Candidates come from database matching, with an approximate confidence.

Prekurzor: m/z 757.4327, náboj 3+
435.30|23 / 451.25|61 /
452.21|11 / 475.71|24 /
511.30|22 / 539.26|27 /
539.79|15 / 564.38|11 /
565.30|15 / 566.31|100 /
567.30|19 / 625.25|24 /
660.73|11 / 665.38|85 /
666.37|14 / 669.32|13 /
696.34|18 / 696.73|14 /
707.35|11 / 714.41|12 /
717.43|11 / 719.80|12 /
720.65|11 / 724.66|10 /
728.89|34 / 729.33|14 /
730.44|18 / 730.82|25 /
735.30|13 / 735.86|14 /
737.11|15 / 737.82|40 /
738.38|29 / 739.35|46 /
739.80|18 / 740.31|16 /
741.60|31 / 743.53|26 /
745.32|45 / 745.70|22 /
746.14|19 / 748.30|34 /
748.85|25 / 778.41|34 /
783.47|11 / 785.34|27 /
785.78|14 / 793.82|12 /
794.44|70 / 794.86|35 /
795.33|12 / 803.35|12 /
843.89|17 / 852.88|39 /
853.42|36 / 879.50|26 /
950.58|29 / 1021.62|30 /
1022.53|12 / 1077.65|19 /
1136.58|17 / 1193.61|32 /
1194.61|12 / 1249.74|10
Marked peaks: 451.25: y1 | 566.31: y2 | 665.38: y3 | 778.41: y4 | 1077.65: y7 | 539.26: y7++ | 1249.74: y9 | 625.25: y9++ | 950.58: b7 | 1021.62: b8 | 511.30: b8++ | 1136.58: b9 | 1193.61: b10 | 803.35: b14++ | 852.88: b15++ | 737.82: b13-H2O++ | 794.44: b14-H2O++ | 843.89: b15-H2O++ | 696.34: y11++ or b12++ | 879.50: y5 or b6 | 452.21: y1 isotope | 567.30: y2 isotope | 666.37: y3 isotope | 1022.53: b8 isotope | 1194.61: b10 isotope
Candidates, best first:
* [+304.2071]-VAFGSLAAN[+0.9840]GPTTLVDK[+304.2071] 0.98
Modifications: a TMTpro tag on the N-terminus, deamidation on N9 and a TMTpro tag on K17
Chemical formula: C90[13C]14H170N20[15N]4O31
Monoisotopic mass: 2269.2815 Da
Intensity explained: 50%
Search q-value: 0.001
Protein match: Nuclear pore complex protein Nup50 (NUP50, Q9UKX7)
Protein positions: 111-127
Organism: Homo sapiens

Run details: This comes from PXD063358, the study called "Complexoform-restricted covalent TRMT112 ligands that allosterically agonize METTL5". Species of origin: Homo sapiens. Sample conditions: strain: Ramos; material: cells; extract: streptavidin enrichment of probe-labelled proteins (protein-directed ABPP); method: TMT multiplex, MS3, Orbitrap; multiplexed conditions: DMSO or competitors FWG-1A, FWG-1B, FWG-2A, FWG-2B (50 µM, 3 h) followed by alkyne probes FWG-3A, FWG-3B, FWG-4A, FWG-4B (10 µM, 1 h); fraction: 08. Cleavage enzyme: trypsin. The data were collected using CID fragmentation. Fragments were measured at unit resolution, so match them within 0.5 m/z.